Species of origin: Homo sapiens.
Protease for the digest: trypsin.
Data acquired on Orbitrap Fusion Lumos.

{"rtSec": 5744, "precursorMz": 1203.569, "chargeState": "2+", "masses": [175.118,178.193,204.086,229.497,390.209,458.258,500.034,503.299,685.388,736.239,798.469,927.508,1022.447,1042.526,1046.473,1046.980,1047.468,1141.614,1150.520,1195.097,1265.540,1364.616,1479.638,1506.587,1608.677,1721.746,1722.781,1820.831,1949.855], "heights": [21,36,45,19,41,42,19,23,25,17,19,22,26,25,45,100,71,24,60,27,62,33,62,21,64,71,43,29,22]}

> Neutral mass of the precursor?
First m/z − 1.00728, then × 2: 2405.123 Da.

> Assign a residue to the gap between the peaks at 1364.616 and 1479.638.
Gap: 115.022 | Match: aspartate (D) | Residue mass: 115.027

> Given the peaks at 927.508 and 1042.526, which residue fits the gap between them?
Observed 115.018, residue mass 115.027, matched to aspartate (D).

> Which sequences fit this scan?
KTLDQVLEDVDQC(+57.02)C(+57.02)QALSQR
Certainty: confident

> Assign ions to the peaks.
175.118 y1, 390.209 y3, 503.299 y4, 1022.447 y8, 1150.520 y9, 1265.540 y10, 1364.616 y11, 1479.638 y12, 1608.677 y13, 1721.746 y14, 1820.831 y15, 458.258 b4, 685.388 b6, 798.469 b7, 927.508 b8, 1042.526 b9, 1141.614 b10

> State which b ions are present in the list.
b4, b6, b7, b8, b9 and b10.